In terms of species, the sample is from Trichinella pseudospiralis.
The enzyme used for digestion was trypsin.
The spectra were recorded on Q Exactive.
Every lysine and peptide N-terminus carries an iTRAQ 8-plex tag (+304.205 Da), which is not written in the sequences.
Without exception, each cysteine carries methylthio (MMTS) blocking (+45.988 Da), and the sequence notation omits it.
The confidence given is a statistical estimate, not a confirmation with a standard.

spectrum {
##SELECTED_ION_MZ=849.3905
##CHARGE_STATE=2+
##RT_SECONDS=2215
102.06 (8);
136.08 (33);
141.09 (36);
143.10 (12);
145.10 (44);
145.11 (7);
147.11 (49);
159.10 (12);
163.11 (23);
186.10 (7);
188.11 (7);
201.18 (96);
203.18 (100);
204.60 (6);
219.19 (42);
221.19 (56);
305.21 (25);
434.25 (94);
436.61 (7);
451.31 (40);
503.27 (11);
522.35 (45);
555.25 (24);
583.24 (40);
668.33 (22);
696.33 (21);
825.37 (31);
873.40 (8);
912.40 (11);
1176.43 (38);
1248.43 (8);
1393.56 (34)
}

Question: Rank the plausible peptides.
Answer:
1. ECIESCDAK, almost certain

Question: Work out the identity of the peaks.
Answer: {"102.06": "E immonium", "434.25": "b1", "451.31": "y1", "522.35": "y2", "555.25": "a2", "583.24": "b2", "668.33": "a3", "696.33": "b3", "825.37": "b4", "873.40": "y5", "912.40": "b5", "1176.43": "b7"}

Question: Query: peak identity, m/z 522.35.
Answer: What appears at m/z 522.35 is y2, namely the last 2 residues (AK), charge 1+.

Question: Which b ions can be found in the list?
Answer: b1, b2, b3, b4, b5 and b7.

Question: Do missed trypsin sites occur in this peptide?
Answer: No site was missed.

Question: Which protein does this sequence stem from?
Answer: Uncharacterized protein (T4A_4400, A0A0V1ENT4), residues 185 to 193; it is shared, with other genes numbering 5.